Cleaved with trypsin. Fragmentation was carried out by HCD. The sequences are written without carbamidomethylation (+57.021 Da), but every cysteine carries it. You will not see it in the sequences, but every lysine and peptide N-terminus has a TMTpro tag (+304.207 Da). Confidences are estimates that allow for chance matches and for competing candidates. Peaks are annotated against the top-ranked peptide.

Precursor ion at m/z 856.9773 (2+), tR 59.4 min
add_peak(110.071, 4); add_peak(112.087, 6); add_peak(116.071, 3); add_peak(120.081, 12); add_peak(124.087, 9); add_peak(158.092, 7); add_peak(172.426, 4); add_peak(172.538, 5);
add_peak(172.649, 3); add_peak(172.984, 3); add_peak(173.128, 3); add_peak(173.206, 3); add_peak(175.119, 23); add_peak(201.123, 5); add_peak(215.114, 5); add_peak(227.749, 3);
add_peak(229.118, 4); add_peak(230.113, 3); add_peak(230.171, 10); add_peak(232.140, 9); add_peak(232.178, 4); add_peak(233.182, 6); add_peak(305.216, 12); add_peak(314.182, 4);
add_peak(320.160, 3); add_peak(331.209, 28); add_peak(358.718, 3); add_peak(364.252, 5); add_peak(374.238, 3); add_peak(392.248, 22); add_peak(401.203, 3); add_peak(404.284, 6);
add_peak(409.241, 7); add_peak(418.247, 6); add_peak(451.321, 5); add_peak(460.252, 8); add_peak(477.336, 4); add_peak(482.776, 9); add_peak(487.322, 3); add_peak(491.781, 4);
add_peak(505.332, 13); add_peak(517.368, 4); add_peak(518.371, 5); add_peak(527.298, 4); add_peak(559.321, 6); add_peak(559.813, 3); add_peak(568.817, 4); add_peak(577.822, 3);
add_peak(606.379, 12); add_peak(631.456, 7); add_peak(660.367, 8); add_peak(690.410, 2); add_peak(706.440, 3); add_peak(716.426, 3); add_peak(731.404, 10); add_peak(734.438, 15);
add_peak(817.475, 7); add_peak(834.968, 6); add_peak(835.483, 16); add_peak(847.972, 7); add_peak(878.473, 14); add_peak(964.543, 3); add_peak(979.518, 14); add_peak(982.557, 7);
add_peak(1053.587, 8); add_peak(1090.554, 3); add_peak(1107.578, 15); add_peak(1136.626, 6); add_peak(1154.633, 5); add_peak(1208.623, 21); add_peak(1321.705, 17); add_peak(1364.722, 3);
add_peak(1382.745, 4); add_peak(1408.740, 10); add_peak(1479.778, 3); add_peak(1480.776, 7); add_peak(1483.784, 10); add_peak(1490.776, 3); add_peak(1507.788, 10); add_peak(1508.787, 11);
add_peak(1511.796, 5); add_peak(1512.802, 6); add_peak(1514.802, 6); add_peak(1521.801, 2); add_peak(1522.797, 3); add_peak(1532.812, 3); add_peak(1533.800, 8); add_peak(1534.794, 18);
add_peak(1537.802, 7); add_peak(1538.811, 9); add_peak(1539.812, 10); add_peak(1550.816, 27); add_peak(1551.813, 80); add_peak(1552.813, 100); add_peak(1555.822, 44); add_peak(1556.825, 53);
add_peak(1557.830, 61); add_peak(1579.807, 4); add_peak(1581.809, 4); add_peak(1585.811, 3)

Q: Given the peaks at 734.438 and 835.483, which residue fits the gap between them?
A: The spacing comes out at 101.045. That corresponds to threonine (T), residue mass 101.048.

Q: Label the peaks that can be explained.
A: y1 +R (175.119); y2 +G (232.140); y3 +V (331.209); y4 +E (460.252); y5 +V (559.321); y6 +T (660.367); y7 +A (731.404); y8 +F (878.473); y9 +T (979.518); y10 +Q (1107.578); y11 +T (1208.623); y12 +L (1321.705); b1 +S (392.248); b2 +L (505.332); b3 +T (606.379); b4 +Q (734.438); b5 +T (835.483); b6 +F (982.557); b7 +A (1053.587); b8 +T (1154.633); b10 +VE (1382.745); y1-NH3 (158.092); y2-NH3 (215.114); y3-NH3 (314.182); y10-NH3 (1090.554); b2-H2O (487.322); b4-H2O (716.426); b5-H2O (817.475); b6-H2O (964.543); b8-H2O (1136.626); b10-H2O (1364.722); b12-NH3 (1521.801); a1 (364.252); a2 (477.336); a4 (706.440); prec-H2O^2 (847.972); internal TFA (320.160); internal ATVE (401.203); R-NH3 immonium (112.087); F immonium (120.081); tag ion (305.216); b12-NH3 isotope (1522.797)

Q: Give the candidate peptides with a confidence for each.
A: SLTQTFATVEVGR
Posterior probability: 0.99
Runners-up: n/a